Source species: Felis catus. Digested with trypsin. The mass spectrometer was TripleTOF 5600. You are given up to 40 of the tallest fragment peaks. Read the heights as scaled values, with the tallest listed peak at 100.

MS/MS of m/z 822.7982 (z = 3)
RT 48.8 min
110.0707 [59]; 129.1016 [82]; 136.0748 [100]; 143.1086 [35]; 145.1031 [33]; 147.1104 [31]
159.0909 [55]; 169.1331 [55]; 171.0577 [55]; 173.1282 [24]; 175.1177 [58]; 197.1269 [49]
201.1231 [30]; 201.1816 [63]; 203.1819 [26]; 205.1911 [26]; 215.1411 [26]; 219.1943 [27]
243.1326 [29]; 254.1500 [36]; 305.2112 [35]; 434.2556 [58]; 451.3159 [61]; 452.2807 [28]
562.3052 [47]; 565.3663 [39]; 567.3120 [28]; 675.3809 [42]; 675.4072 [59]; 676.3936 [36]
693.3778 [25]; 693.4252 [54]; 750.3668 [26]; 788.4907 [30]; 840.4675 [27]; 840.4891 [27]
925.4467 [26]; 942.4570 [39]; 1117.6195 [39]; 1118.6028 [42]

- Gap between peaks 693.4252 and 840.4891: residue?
  Taking the difference yields 147.0639, in agreement with phenylalanine (F), residue mass 147.0684.

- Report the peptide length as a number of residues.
  It contains 17 residues.

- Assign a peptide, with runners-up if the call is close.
  - (itraq8)-EQLLQSNPVLEAFGNAK(itraq8) (prob. 99%)

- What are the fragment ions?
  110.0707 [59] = ?; 129.1016 [82] = ?; 136.0748 [100] = ?; 143.1086 [35] = ?; 145.1031 [33] = ?; 147.1104 [31] = ?
159.0909 [55] = ?; 169.1331 [55] = ?; 171.0577 [55] = ?; 173.1282 [24] = ?; 175.1177 [58] = ?; 197.1269 [49] = ?
201.1231 [30] = ?; 201.1816 [63] = ?; 203.1819 [26] = ?; 205.1911 [26] = ?; 215.1411 [26] = ?; 219.1943 [27] = ?
243.1326 [29] = ?; 254.1500 [36] = ?; 305.2112 [35] = tag ion; 434.2556 [58] = b1; 451.3159 [61] = y1; 452.2807 [28] = ?
562.3052 [47] = b2; 565.3663 [39] = ?; 567.3120 [28] = ?; 675.3809 [42] = y10++; 675.4072 [59] = b3; 676.3936 [36] = y4-NH3
693.3778 [25] = ?; 693.4252 [54] = y4; 750.3668 [26] = ?; 788.4907 [30] = b4; 840.4675 [27] = ?; 840.4891 [27] = y5
925.4467 [26] = ?; 942.4570 [39] = ?; 1117.6195 [39] = b7; 1118.6028 [42] = ?

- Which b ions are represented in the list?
  b1, b2, b3, b4 and b7.